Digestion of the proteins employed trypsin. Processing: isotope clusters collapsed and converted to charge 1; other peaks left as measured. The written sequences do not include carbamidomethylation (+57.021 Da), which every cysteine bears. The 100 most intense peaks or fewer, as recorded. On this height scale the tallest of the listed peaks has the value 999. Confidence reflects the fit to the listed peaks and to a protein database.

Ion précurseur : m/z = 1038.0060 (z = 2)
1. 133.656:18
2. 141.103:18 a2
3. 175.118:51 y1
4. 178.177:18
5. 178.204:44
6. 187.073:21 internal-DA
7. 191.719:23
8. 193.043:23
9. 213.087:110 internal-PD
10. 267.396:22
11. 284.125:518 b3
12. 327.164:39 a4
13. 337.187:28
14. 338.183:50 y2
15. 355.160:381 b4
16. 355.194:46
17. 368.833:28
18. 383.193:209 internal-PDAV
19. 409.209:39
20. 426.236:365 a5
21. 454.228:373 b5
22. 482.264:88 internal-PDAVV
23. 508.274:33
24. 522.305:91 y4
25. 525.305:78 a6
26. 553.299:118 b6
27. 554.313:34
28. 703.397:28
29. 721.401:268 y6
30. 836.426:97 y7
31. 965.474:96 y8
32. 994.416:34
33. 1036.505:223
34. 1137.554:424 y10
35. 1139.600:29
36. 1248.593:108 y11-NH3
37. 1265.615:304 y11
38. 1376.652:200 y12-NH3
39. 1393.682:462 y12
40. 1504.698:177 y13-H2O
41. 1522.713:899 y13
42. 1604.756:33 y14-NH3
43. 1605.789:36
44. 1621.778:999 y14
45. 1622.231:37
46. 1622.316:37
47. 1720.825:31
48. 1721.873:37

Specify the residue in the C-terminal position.
Arginine, written R.

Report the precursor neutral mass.
2073.997 Da, obtained as 2 × (m/z − 1.00728).

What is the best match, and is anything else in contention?
1) APDAVVEQQTAEDQAALYR	near certain

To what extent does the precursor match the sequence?
m/z calculated: 1038.0056. Resulting error: +0.4 ppm.